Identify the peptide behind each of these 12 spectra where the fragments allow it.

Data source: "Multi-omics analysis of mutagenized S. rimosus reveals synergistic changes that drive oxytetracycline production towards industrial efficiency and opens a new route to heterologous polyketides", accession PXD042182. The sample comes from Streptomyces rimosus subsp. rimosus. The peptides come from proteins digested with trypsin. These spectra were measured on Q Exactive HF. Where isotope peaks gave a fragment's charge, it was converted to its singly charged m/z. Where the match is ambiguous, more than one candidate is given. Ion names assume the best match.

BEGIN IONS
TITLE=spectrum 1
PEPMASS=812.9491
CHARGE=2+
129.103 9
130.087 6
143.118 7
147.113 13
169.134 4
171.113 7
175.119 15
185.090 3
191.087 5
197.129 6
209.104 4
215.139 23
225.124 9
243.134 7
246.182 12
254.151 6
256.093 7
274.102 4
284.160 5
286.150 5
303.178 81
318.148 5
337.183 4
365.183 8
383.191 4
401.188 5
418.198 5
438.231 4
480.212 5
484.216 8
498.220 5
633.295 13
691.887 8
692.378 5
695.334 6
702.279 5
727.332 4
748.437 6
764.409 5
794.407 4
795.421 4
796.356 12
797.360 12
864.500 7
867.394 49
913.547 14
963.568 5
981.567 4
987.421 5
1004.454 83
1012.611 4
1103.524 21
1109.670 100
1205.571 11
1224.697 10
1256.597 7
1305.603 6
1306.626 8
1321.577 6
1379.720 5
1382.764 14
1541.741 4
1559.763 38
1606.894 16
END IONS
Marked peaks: y1 +K at 147.113; y2 +V at 246.182; y8 at 913.547; y9 +V at 1012.611; y10 +P at 1109.670; y11 +D at 1224.697; y13 +GT at 1382.764; y13(2+) at 691.887; b2 +EL at 243.134; b13 at 1379.720; y1-H2O at 129.103; y1-NH3 at 130.087; b2-H2O at 225.124; b4-H2O at 383.191; b5-H2O at 498.220; a2 at 215.139; int. GTD-H2O at 256.093; int. GTD at 274.102; int. PVS at 284.160
Peptide: ELGTDPVSERPVVVK (confidence 0.99)
Modified residues: none
Precursor error: +0.3 ppm
Taxon: Streptomyces rimosus
Order not fixed by the main ion series: E1-L2, G3-T4, S8-V13

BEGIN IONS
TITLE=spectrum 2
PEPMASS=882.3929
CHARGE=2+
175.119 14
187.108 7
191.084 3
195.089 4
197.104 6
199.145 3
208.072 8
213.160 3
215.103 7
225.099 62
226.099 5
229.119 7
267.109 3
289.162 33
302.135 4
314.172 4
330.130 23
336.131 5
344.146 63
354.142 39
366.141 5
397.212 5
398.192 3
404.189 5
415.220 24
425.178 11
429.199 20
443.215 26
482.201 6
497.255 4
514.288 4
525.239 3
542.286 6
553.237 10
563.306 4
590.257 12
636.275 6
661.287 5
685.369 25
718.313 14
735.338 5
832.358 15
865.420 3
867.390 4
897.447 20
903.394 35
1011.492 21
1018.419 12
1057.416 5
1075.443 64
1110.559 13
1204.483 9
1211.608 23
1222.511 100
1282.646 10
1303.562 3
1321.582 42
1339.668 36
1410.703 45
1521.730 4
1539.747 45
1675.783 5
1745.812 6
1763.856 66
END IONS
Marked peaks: y1 +R at 175.119; y2 +N at 289.162; y3 +D at 404.189; y5 +GE at 590.257; y6 +A at 661.287; y7 +G at 718.313; y8 +N at 832.358; y9 +A at 903.394; y10 +D at 1018.419; y11 +G at 1075.443; y12 +F at 1222.511; y13 +V at 1321.582; b2 +ID at 229.119; b3 +D at 344.146; b4 +V at 443.215; b5 +V at 542.286; y13-H2O at 1303.562; a4 at 415.220; a5 at 514.288; int. DV-CO at 187.108; int. VV at 199.145; int. DV at 215.103; int. DVV at 314.172; int. DDV at 330.130; int. DDVV at 429.199
Peptide: IDDVVFGDANGAGEDNR (confidence 0.99)
Modified residues: none
Precursor error: -2.6 ppm
Order not fixed by the main ion series: I1-D2, G13-E14

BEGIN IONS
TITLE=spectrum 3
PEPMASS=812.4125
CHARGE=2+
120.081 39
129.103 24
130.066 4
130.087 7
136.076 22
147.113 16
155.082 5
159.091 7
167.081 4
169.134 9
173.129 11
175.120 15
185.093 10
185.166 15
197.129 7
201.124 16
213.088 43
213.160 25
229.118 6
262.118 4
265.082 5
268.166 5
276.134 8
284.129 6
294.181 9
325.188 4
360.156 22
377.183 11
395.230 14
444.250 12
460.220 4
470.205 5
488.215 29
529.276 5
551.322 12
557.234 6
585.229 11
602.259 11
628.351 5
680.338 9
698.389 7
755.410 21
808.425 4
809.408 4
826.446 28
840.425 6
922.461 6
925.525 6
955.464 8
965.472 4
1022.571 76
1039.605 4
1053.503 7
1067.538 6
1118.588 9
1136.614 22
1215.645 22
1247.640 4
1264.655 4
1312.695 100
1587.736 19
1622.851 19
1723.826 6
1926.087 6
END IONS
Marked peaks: y1 +K at 147.113; y2 +F at 294.181; y3 +T at 395.230; y5 +GV at 551.322; y6 +F at 698.389; y7 +G at 755.410; y8 +A at 826.446; y9 +V at 925.525; y10 +P at 1022.571; y11 +N at 1136.614; b2 +PD at 213.088; b3 +F at 360.156; b4 +Q at 488.215; b5 +N at 602.259; y1-H2O at 129.103; y1-NH3 at 130.087; y12-NH3 at 1247.640; b4-H2O at 470.205; b5-NH3 at 585.229; a2 at 185.093; a4 at 460.220; int. PV-CO at 169.134; int. VT-CO at 173.129; int. PV at 197.129; int. VT at 201.124; int. GFG at 262.118; int. PVA at 268.166; int. FQ at 276.134; int. PVAG at 325.188; int. PVAGFG at 529.276; immonium F at 120.081
Peptide: PDFQNPVAGFGVTFK (confidence 0.99)
Modified residues: none
Precursor error: +0.7 ppm
Taxon: Streptomyces rimosus
Order not fixed by the main ion series: P1-D2, G11-V12

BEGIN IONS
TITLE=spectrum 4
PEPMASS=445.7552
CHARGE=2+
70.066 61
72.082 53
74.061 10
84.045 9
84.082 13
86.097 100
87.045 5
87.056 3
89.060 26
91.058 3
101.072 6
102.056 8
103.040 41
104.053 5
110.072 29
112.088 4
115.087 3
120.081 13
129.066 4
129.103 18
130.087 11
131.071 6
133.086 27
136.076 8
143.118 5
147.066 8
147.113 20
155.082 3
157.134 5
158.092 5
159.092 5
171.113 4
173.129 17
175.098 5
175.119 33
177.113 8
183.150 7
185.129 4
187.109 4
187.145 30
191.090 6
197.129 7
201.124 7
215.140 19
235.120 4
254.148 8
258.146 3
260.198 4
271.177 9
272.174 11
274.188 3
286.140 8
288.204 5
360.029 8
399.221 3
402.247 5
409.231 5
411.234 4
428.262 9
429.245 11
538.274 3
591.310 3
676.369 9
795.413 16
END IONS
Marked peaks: y1 +K at 147.113; y6 at 676.369; b2 +TL at 215.140; y1-H2O at 129.103; y1-NH3 at 130.087; b2-H2O at 197.129; a1 at 74.061; a2 at 187.145; int. AVD at 286.140; int. LAVD at 399.221; immonium V at 72.082; immonium K-NH3 at 84.082; immonium L/I at 86.097; immonium M at 104.053
Peptide: TLAVDLMK (confidence 0.80); alternatively another sequence or form (confidence 0.20)

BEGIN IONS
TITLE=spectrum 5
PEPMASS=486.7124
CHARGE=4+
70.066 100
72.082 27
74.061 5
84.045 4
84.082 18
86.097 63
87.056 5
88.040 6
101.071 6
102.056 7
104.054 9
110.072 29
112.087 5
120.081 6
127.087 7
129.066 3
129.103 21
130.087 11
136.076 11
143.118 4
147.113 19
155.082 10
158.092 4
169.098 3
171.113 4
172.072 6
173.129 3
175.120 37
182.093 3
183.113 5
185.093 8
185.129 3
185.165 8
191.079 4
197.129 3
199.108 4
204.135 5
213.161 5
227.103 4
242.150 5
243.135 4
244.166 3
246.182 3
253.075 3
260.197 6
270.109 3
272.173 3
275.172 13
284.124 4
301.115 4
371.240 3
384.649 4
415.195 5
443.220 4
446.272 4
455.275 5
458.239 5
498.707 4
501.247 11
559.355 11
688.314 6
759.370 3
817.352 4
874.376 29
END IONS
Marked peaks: y1 +R at 175.120; y3 +MH at 443.220; b6(2+) at 384.649; b8(2+) +ID at 498.707; y1-NH3 at 158.092; immonium E-H2O at 84.045; immonium L/I at 86.097; immonium N at 87.056; immonium D at 88.040; immonium E at 102.056; immonium M at 104.054; immonium H at 110.072; immonium R-NH3 at 112.087; immonium Y at 136.076
Peptide: HDDREDIDYDNLMHR (confidence 0.90)
Modified residues: none
Precursor error: -1.2 ppm
Taxon: Streptomyces rimosus
Order not fixed by the main ion series: H1-D6, I7-D8, Y9-L12, M13-H14

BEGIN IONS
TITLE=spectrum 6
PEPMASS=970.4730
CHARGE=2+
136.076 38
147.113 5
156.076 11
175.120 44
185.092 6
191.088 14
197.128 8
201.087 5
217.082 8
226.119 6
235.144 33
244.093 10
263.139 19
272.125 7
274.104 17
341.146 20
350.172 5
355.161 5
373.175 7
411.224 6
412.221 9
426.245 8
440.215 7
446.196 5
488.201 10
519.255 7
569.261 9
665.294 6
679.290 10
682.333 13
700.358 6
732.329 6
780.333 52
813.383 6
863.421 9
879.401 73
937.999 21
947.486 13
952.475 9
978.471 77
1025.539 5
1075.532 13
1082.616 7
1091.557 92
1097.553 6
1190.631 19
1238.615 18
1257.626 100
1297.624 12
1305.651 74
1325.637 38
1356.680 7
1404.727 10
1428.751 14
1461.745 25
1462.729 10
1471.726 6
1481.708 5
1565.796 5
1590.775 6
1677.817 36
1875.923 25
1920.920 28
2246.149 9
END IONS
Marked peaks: y1 +R at 175.120; y5 at 519.255; y6 +C[+57.0215] at 679.290; y7 +T at 780.333; y8 +V at 879.401; y9 +V at 978.471; y10 +L at 1091.557; y11 +V at 1190.631; y12 +D at 1305.651; y13 +V at 1404.727; y14 +G at 1461.745; y15 +E at 1590.775; y16 +S at 1677.817; b2 +YV at 263.139; b3 +S at 350.172; b7-H2O at 732.329; a2 at 235.144; int. SE at 217.082; int. GGE at 244.093; int. GVD at 272.125; int. SEG at 274.104; int. VSEG at 373.175; immonium Y at 136.076
Peptide: YVSEGVDVLVVTC[+57.0215]TGGER (confidence 0.99)
Modified residues: carbamidomethylation on C13
Precursor error: -2.2 ppm
Taxon: Streptomyces rimosus
Order not fixed by the main ion series: Y1-V2, T14-E17

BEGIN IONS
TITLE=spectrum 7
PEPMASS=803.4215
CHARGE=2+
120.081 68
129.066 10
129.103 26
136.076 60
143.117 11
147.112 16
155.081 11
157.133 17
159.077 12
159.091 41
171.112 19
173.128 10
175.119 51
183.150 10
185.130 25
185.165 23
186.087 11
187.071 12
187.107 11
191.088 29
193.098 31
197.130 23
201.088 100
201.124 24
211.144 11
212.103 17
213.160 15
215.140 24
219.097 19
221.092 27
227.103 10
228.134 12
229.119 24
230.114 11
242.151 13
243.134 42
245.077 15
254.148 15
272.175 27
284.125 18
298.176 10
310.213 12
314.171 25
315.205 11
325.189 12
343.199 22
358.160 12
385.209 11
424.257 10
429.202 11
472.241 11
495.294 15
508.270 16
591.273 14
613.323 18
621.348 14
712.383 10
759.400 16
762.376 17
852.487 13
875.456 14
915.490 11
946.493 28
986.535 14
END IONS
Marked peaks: y2 +EA at 219.097; b2 +GY at 221.092; b7 at 762.376; b8 +L at 875.456; b9 +A at 946.493; y2-H2O at 201.088; y3-H2O at 314.171; y4-H2O at 385.209; y5-H2O at 472.241; a2 at 193.098; int. ASA-H2O at 212.103; int. ASA at 230.114; int. AVA at 242.151; int. ASAL at 343.199; int. LDE at 358.160; int. DELA at 429.202; immonium Y at 136.076
Peptide: GYLDELALAVASALEA (confidence 0.90)
Modified residues: none
Precursor error: -0.8 ppm
Taxon: Streptomyces rimosus
Order not fixed by the main ion series: G1-Y2, L3-A7, V10-L14, E15-A16

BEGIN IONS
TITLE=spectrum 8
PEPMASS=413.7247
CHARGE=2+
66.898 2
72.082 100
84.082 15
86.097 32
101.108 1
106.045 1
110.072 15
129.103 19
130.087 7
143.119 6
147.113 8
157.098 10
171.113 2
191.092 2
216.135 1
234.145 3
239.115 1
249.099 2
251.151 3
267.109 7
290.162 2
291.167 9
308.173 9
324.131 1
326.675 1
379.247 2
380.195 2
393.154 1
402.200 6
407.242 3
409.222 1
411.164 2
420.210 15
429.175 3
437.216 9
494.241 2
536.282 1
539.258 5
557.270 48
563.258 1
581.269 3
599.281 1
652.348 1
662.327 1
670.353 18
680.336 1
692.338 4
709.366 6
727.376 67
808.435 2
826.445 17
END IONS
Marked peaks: y1 +K at 147.113; y2 +S at 234.145; y3 +G at 291.167; y4 +E at 420.210; y5 +H at 557.270; y6 +L at 670.353; y7 +G at 727.376; b2 +VG at 157.098; b4 +LH at 407.242; b5 +E at 536.282; b7 +GS at 680.336; y1-NH3 at 130.087; y2-H2O at 216.135; y4-H2O at 402.200; y5-H2O at 539.258; y6-H2O at 652.348; y6-H2O(2+) at 326.675; y7-H2O at 709.366; b7-H2O at 662.327; a2 at 129.103; a4 at 379.247; parent at 826.445; int. GL-CO at 143.119; int. GL at 171.113; int. HE-CO at 239.115; int. HE-H2O at 249.099; int. LH at 251.151; int. HE at 267.109; int. GLH at 308.173; int. HEG at 324.131; int. LHE at 380.195; int. HEGS at 411.164; int. GLHE at 437.216; immonium V at 72.082; immonium K-NH3 at 84.082; immonium L/I at 86.097; immonium K at 101.108; immonium H at 110.072
Peptide: VGLHEGSK (confidence 0.99)
Modified residues: none
Precursor error: +0.5 ppm
Taxon: Streptomyces rimosus
Order not fixed by the main ion series: none

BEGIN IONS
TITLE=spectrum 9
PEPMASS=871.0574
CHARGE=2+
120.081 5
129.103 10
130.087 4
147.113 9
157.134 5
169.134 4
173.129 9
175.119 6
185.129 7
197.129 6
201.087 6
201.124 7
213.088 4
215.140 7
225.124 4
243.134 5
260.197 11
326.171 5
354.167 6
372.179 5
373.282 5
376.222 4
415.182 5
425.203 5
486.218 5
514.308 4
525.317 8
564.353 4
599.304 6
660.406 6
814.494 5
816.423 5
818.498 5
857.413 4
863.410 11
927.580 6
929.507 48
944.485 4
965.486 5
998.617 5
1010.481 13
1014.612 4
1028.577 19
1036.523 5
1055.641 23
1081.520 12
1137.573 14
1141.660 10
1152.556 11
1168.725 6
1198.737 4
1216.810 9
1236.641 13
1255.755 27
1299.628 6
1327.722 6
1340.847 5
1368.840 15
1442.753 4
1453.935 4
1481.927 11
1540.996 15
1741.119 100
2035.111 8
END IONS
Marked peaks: y1 +K at 147.113; y2 +L at 260.197; y3 +L at 373.282; y12 at 1216.810; y15 +PAR at 1540.996; b2 +SL at 201.124; b5 +PAR at 525.317; b8 +PPV at 818.498; b10 +PV at 1014.612; b11(2+) +L at 564.353; b12 +A at 1198.737; b13 +G at 1255.755; b14 +L at 1368.840; b15 +L at 1481.927; y1-H2O at 129.103; y1-NH3 at 130.087; a2 at 173.129; a14 at 1340.847; a15 at 1453.935; parent at 1741.119
Peptide: SLPARPPVPVLAGLLLK (confidence 0.99)
Modified residues: none
Precursor error: -1.3 ppm
Taxon: Streptomyces rimosus
Order not fixed by the main ion series: S1-L2, P3-R5, P6-V8, P9-V10

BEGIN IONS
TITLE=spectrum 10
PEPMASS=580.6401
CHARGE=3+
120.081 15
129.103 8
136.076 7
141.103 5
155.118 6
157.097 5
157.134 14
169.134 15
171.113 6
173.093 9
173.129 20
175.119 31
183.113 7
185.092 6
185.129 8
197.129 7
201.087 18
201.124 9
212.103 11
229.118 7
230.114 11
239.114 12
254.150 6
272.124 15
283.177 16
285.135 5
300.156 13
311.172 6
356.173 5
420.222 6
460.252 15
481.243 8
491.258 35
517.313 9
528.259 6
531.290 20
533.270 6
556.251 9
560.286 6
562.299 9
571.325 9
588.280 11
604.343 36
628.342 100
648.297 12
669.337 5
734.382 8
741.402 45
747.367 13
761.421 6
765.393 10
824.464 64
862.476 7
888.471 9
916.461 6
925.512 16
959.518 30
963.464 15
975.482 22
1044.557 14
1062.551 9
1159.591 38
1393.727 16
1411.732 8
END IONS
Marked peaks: y1 +R at 175.119; y4 +GID at 460.252; y5 +A at 531.290; y6 +P at 628.342; y8 +PV at 824.464; y9 +T at 925.512; y13 at 1411.732; b3 +AGT at 230.114; b9 at 916.461; y10-H2O at 1044.557; y13-H2O at 1393.727; b3-H2O at 212.103; b4-H2O at 311.172; immonium F at 120.081
Peptide: AGTVFTTHTPVPAGIDR (confidence 0.99)
Modified residues: none
Precursor error: -1.0 ppm
Taxon: Streptomyces rimosus
Order not fixed by the main ion series: A1-T3, F5-H8, P10-V11, G14-D16

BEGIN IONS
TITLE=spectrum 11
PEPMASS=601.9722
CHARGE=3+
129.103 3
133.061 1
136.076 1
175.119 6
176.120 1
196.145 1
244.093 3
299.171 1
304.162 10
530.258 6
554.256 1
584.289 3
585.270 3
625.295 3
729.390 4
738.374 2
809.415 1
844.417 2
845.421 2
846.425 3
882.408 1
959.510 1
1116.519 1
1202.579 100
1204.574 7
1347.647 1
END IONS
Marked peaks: y1 +R at 175.119; y4 +ESY at 554.256; y5 +A at 625.295; y6 +L at 738.374; y7 +A at 809.415; b8 at 882.408; immonium Y at 136.076
Peptide: LDPYHGAQLALAESYR (confidence 0.90)
Modified residues: none
Precursor error: -0.2 ppm
Taxon: Streptomyces rimosus
Order not fixed by the main ion series: L1-Q8, E13-Y15

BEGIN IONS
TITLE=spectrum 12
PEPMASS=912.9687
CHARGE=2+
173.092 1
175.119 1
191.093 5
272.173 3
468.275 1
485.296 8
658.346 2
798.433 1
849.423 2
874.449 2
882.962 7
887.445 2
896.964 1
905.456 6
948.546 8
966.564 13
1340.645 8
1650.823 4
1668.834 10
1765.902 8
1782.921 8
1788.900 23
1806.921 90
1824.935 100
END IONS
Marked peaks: y1 +R at 175.119; y2 +P at 272.173; y4 +GR at 485.296; y8 at 966.564; b13 at 1340.645; b16 +GRP at 1650.823; y4-NH3 at 468.275; y8-H2O at 948.546; parent at 1824.935
Peptide: NAAESGITDLRPDGRPR (confidence 0.90)
Modified residues: none
Precursor error: -0.5 ppm
Taxon: Streptomyces rimosus
Order not fixed by the main ion series: N1-D9, L10-D13, G14-R15